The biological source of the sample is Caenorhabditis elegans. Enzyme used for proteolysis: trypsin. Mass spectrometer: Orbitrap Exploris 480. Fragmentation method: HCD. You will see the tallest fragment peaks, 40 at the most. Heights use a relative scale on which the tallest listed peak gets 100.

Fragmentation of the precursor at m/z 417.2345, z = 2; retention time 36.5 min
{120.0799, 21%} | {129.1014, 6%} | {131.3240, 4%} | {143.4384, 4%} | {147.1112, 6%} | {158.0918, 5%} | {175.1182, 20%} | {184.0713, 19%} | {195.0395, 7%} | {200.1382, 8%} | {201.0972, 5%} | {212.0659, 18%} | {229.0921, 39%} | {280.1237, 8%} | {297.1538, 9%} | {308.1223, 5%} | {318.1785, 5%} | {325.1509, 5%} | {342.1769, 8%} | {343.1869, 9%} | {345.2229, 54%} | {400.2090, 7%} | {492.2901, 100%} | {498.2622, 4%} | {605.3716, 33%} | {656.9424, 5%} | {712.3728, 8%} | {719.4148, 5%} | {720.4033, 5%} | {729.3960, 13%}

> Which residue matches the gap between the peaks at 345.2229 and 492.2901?
The residue matching the gap of 147.0672 is phenylalanine (F), residue mass 147.0684.

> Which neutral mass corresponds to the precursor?
832.454 Da, found by subtracting 1.00728 from the m/z and multiplying the difference by 2.

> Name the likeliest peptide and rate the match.
1) NNIFGIR	secure, 99%

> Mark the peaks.
175.12 = y1 | 345.22 = y3 | 492.29 = y4 | 605.37 = y5 | 719.41 = y6 | 229.09 = b2 | 342.18 = b3 | 158.09 = y1-NH3 | 212.07 = b2-NH3 | 325.15 = b3-NH3 | 201.10 = a2 | 318.18 = internal-IFG | 120.08 = Imm-F

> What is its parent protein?
Domain of unknown function DB domain-containing protein (CELE_ZK1010.4, O18283), residues 101 to 107.

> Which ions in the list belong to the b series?
b2 and b3.

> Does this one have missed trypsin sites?
Missed cleavages: none.

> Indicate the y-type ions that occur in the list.
y1, y3, y4, y5 and y6.